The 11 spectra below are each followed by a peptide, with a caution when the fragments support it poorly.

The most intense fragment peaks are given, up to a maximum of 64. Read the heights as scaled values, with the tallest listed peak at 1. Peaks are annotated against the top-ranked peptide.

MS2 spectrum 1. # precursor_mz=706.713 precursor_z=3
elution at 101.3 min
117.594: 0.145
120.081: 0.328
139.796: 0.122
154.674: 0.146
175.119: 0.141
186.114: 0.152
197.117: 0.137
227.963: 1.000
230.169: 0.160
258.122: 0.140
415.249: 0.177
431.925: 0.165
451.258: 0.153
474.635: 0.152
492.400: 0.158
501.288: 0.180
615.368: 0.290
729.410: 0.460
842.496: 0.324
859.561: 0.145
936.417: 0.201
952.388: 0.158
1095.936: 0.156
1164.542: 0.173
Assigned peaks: [(175.119, "y1"), (936.417, "y8"), (415.249, "b2"), (615.368, "b4"), (729.410, "b5"), (842.496, "b6"), (120.081, "imm(F)"), (230.169, "tag ion")]
Best candidate: [+229.1629]-NALSNLLGGIGYFYGSSR
Confidence: very likely, 90%
Not ruled out: none close
Bonds covered: 6 of 17; Precursor neutral mass: 2117.117 Da

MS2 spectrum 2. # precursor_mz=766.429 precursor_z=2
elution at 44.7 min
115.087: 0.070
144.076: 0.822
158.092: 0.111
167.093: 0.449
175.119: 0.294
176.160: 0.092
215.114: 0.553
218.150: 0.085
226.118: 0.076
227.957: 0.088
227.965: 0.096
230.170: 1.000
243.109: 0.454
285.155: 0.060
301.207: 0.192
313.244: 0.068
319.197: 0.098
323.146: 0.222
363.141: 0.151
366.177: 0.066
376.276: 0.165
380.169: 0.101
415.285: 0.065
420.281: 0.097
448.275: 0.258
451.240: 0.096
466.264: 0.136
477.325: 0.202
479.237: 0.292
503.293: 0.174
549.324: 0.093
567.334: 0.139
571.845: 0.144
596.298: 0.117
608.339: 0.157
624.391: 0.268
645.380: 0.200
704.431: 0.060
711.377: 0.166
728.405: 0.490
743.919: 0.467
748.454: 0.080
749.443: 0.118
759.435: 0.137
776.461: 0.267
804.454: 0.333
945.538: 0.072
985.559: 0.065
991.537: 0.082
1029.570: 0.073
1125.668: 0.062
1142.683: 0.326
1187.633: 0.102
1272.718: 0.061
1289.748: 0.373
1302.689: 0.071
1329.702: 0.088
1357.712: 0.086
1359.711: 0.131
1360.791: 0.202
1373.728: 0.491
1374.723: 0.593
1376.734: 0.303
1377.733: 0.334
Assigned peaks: none made
Best candidate: unknown
Precursor neutral mass: 1530.843 Da

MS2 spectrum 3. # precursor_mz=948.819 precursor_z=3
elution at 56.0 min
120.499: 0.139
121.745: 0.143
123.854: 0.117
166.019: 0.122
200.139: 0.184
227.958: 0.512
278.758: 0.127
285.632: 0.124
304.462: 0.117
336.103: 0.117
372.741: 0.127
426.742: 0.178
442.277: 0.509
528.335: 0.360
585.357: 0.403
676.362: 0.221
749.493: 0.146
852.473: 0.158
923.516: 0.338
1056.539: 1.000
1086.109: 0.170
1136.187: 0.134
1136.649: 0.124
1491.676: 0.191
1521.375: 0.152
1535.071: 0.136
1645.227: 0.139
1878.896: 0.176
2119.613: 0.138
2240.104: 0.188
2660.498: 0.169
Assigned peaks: none made
Best candidate: not identified
Precursor neutral mass: 2843.435 Da

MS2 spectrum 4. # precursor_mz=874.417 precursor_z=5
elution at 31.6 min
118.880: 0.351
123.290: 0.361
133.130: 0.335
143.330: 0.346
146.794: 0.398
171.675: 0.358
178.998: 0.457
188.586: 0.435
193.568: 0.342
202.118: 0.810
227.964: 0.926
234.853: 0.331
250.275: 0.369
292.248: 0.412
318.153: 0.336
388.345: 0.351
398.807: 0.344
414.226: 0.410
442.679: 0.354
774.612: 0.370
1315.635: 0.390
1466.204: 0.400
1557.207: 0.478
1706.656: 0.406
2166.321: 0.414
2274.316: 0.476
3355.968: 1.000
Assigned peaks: none made
Best candidate: no reliable match
Precursor neutral mass: 4367.049 Da

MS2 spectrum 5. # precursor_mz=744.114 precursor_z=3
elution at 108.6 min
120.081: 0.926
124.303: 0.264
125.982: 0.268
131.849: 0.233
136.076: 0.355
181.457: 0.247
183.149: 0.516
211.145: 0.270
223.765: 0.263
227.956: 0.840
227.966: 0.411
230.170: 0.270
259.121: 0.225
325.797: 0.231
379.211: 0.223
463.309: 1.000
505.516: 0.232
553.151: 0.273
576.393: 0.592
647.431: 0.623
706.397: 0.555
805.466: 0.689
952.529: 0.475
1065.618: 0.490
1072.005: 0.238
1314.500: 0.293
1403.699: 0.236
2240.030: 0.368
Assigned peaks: none made
Best candidate: not identified
Precursor neutral mass: 2229.320 Da

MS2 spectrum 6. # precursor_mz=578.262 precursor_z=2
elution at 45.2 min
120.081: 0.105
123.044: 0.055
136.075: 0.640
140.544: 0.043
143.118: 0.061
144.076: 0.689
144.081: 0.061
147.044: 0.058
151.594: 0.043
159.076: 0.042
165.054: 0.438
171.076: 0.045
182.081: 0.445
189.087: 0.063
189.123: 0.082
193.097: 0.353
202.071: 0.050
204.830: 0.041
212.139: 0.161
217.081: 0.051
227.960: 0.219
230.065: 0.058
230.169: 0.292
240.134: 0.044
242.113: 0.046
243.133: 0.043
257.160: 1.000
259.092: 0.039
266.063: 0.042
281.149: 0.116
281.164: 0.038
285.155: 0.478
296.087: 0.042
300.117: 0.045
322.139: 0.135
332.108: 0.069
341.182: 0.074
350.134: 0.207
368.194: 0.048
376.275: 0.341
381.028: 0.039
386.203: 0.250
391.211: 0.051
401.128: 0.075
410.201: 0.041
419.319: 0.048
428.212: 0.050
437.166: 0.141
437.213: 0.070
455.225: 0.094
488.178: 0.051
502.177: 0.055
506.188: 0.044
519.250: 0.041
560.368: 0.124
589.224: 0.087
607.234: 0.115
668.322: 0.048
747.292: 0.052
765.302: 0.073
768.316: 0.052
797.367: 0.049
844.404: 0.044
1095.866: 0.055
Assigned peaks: none made
Best candidate: not identified
Precursor neutral mass: 1154.509 Da

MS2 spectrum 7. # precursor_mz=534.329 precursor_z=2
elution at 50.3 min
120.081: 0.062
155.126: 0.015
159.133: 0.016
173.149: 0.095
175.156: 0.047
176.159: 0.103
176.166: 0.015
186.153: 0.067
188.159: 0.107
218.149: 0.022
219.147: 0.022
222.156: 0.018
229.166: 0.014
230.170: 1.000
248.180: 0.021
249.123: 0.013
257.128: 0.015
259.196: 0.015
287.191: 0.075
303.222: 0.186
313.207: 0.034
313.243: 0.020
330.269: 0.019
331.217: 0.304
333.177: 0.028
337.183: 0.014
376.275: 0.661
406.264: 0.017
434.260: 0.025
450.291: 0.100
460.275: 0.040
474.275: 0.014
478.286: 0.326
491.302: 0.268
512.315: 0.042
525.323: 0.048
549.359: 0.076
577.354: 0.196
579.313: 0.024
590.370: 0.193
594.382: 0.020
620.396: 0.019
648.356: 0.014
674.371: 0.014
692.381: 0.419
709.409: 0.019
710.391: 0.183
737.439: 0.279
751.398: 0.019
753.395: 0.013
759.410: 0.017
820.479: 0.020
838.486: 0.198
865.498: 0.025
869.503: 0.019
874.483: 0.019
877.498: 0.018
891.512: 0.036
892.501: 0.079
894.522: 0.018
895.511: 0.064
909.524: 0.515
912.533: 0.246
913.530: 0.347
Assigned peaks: none made
Best candidate: unassigned
Precursor neutral mass: 1066.643 Da

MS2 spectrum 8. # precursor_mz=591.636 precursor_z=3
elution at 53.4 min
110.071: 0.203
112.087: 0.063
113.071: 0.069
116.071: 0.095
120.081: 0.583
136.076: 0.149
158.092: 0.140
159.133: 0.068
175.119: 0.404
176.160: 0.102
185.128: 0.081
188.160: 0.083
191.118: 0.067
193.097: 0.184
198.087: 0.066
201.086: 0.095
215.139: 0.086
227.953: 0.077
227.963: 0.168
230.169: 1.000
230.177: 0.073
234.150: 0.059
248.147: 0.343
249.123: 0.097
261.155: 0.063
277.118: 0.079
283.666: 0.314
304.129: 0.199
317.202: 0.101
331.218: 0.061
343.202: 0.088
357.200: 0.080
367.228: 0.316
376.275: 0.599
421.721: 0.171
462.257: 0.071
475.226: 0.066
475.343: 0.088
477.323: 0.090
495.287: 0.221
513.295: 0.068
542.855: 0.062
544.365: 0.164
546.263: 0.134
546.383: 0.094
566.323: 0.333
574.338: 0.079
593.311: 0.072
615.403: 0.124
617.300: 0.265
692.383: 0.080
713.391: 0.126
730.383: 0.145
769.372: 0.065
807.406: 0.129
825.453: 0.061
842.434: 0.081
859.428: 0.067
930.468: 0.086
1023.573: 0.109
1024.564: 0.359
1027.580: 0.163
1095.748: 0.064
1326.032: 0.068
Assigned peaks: none made
Best candidate: unidentified
Precursor neutral mass: 1771.886 Da

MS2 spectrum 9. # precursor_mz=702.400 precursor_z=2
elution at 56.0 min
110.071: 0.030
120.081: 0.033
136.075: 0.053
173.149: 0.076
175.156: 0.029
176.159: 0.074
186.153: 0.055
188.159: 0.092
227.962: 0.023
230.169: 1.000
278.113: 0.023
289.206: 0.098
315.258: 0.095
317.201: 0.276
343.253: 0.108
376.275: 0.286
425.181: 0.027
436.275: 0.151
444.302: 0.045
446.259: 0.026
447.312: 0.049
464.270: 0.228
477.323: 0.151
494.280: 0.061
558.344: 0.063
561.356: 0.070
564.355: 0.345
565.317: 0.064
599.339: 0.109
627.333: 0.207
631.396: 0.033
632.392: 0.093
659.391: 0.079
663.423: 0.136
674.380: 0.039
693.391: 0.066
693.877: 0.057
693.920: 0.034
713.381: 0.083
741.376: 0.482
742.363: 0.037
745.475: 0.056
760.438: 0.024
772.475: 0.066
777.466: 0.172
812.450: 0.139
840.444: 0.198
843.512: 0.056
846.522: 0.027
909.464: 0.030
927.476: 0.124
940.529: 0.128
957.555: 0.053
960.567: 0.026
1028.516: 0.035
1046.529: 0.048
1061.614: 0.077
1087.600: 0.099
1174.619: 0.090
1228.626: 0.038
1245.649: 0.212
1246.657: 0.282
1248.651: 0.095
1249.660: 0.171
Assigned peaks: none made
Best candidate: unidentified
Precursor neutral mass: 1402.785 Da

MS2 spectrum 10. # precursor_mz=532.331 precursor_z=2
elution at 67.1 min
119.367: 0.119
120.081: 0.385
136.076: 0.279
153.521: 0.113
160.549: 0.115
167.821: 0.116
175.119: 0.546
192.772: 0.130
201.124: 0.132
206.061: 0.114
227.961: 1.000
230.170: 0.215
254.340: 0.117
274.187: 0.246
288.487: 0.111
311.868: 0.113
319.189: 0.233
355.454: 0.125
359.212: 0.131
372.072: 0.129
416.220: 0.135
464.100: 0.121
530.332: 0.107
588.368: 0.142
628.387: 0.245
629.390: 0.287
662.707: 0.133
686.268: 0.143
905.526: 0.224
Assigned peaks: none made
Best candidate: not identified
Precursor neutral mass: 1062.647 Da

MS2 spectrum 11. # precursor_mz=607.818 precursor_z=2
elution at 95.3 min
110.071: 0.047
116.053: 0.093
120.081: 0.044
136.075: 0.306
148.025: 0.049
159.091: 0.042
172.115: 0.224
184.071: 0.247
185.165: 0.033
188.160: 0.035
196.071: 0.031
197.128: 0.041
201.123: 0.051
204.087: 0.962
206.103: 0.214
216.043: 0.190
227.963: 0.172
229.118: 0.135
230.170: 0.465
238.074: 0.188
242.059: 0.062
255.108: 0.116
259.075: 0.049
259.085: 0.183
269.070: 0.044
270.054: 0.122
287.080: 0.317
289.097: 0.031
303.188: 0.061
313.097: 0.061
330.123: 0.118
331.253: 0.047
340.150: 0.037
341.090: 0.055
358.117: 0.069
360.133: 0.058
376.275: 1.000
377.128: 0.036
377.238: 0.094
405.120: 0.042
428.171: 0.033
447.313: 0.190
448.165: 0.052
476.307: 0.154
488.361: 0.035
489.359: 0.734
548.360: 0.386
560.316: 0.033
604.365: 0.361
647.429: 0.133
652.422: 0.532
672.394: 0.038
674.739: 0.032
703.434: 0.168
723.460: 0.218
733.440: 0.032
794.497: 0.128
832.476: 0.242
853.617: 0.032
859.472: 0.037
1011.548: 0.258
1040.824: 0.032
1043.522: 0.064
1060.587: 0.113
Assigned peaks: none made
Best candidate: unknown
Precursor neutral mass: 1213.621 Da

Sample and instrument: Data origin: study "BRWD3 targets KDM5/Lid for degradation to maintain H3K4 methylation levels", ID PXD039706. Source organism: Drosophila melanogaster. The study asks how the Cul4-DDB1 substrate receptor BRWD3 controls H3K4 methylation in Drosophila. Anti-HA immunoprecipitates from embryos expressing BRWD3-HA and from Oregon-R control embryos (three biological replicates each) were TMT-labelled, pooled and analysed together to find BRWD3 interactors. Sample details: material: embryos; time: 18-24 h after egg laying; extract: anti-HA immunoprecipitation; mixed conditions: BRWD3-HA IP and Oregon-R control IP, 3 replicates each. Peptides were produced with trypsin as the protease. Recorded with HCD fragmentation (instrument: Orbitrap Fusion).